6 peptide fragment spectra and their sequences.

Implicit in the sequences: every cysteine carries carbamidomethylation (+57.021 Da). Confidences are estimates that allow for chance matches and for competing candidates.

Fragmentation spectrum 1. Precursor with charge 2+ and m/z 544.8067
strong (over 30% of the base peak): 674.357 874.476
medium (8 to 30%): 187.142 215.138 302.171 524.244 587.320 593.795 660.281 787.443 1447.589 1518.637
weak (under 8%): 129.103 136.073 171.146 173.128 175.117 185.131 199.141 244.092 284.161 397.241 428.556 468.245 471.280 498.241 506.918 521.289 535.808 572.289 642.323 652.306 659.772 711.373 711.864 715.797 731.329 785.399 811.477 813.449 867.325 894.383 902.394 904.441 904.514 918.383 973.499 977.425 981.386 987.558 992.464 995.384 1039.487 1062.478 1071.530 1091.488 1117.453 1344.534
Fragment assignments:
ion	m/z
y1	175.12
y5	587.32
y6	674.36
y7	787.44
y8	874.48
y9	987.56
b2	215.14
b3	302.17
b3-H2O	284.16
b4-H2O	397.24
a2	187.14
prec-H2O^2+	535.81
Assignment: TLSISGNQLR
How sure: very strong
Close rivals: none in contention
Molecular formula: C45H81N15O16
Mass error: +0.3 ppm
Explained intensity: 54%
Cleavages seen: 6 of 9

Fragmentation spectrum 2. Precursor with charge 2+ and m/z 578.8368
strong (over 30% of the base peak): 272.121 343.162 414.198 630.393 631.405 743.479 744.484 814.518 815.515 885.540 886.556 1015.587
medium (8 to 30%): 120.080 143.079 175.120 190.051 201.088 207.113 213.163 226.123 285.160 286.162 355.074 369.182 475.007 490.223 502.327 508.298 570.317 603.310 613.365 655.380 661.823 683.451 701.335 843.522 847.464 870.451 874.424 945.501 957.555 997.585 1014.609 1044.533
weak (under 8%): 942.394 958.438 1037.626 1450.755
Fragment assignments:
ion	m/z
y1	175.12
y4	502.33
y5	630.39
y6	743.48
y7	814.52
y8	885.54
y9	1014.61
b2	143.08
b3	272.12
b4	343.16
b5	414.20
y5-NH3	613.37
y9-NH3	997.59
prec-NH3^2+	570.32
Assignment: AAEAALQTLLR
How sure: very strong
Close rivals: none in contention
Molecular formula: C50H89N15O16
Mass error: -1.8 ppm
Explained intensity: 39%
Cleavages seen: 7 of 10

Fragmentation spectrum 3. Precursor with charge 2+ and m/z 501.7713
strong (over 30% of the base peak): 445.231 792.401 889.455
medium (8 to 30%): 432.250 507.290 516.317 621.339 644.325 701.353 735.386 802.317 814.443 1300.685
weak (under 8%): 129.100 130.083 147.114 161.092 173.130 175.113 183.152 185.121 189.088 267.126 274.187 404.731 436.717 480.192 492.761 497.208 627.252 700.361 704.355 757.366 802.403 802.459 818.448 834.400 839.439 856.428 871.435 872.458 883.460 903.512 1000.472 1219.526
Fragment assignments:
ion	m/z
y1	147.11
y4	507.29
y5	621.34
y6	735.39
y7	792.40
y8	889.46
y8^2+	445.23
b7	757.37
b8	856.43
y8-NH3^2+	436.72
a2	183.15
prec-H2O^2+	492.76
internal PGNNN	497.21
Assignment: IPGNNNFVK
How sure: very strong
Close rivals: none in contention
Molecular formula: C45H71N13O13
Mass error: -1.4 ppm
Explained intensity: 54%
Cleavages seen: 7 of 8

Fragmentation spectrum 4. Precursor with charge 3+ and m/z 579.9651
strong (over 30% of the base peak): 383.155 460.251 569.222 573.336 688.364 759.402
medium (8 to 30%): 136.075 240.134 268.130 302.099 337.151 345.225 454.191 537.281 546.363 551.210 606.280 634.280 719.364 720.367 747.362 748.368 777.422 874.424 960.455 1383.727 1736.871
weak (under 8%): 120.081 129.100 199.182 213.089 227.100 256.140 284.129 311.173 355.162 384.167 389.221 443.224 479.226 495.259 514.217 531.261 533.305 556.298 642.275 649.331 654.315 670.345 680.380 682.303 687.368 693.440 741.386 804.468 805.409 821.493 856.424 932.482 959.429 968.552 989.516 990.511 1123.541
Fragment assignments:
ion	m/z
y5	546.36
y6	693.44
y7	821.49
y8	968.55
y12	1383.73
y14^2+	805.41
y14^3+	537.28
b4	355.16
b7	642.28
y7-NH3	804.47
y13-NH3^2+	748.37
b4-H2O	337.15
immonium F	120.08
Assignment: AGPETDAQFQFTGIKK
How sure: strong
Close rivals: none in contention
Molecular formula: C78H120N20O25
Mass error: +0.1 ppm
Explained intensity: 13%
Cleavages seen: 7 of 15
From protein: ATP synthase membrane subunit k (ATP5MK, A0A4X1TN07)

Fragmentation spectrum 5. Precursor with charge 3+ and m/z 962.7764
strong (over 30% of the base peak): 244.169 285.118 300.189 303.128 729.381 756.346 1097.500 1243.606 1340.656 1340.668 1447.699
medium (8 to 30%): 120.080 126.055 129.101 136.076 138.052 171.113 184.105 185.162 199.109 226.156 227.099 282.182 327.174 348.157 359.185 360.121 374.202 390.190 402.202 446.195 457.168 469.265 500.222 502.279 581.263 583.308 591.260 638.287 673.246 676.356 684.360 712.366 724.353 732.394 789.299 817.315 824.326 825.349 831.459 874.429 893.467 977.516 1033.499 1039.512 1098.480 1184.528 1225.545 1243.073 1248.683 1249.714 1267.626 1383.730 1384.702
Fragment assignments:
ion	m/z
y2	244.17
y3	359.19
y6	732.39
y11	1243.61
y12	1340.66
y23^2+	1243.07
b4	303.13
b5	402.20
b8	712.37
b13	1225.55
y1-H2O	129.10
y2-H2O	226.16
y7-CH4SO	831.46
b4-H2O	285.12
a5	374.20
immonium F	120.08
immonium Y	136.08
Assignment: GSTGVPNVGPEDDFSSPGSGFYM(ox)LLDPK
How sure: strong
Close rivals: none in contention
Molecular formula: C127H188N30O45S
Mass error: +0.3 ppm
Explained intensity: 33%
Cleavages seen: 9 of 27

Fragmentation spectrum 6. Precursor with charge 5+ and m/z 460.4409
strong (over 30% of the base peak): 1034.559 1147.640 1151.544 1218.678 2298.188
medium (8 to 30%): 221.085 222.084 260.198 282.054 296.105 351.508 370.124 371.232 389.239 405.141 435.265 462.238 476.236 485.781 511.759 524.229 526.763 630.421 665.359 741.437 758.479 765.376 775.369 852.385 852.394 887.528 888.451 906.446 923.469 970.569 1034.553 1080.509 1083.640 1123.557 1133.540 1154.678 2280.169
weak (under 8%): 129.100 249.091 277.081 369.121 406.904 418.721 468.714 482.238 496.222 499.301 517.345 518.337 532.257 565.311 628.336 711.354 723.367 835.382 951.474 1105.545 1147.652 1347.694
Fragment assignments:
ion	m/z
y2	260.20
y3	389.24
y4	517.35
y5	630.42
y6	758.48
y7	887.53
y8	1034.55
y9	1147.64
y10	1218.68
y10^3+	406.90
y11	1347.69
b5	524.23
b7	723.37
b8	852.39
b9	951.47
b9^2+	476.24
b10	1080.51
b11	1151.54
y3-H2O	371.23
y6-NH3	741.44
y7-H2O^2+	435.27
y9-CH4SO	1083.64
y9-H2O^2+	565.31
y10-CH4SO	1154.68
y11-H2O^2+	665.36
b8-NH3	835.38
b11-H2O	1133.54
a9	923.47
a11	1123.56
prec	2298.19
Assignment: SGNQHKAEVEAIM(ox)EQLKELK
How sure: very strong
Close rivals: none in contention
Molecular formula: C97H164N28O34S
Mass error: -0.2 ppm
Explained intensity: 54%
Cleavages seen: 13 of 19

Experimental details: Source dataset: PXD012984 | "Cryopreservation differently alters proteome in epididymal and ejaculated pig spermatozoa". The sample derives from Sus scrofa domesticus. The study compares the proteome of fresh and frozen-thawed boar spermatozoa taken from the cauda epididymis and from the ejaculate of the same boars, which differ in how well they survive freezing. Four sperm sources (fresh and frozen-thawed, epididymal and ejaculated) were quantified by SWATH with three technical replicates each. Sample details: material: spermatozoa. The digestion used trypsin. MS instrument: TripleTOF 5600.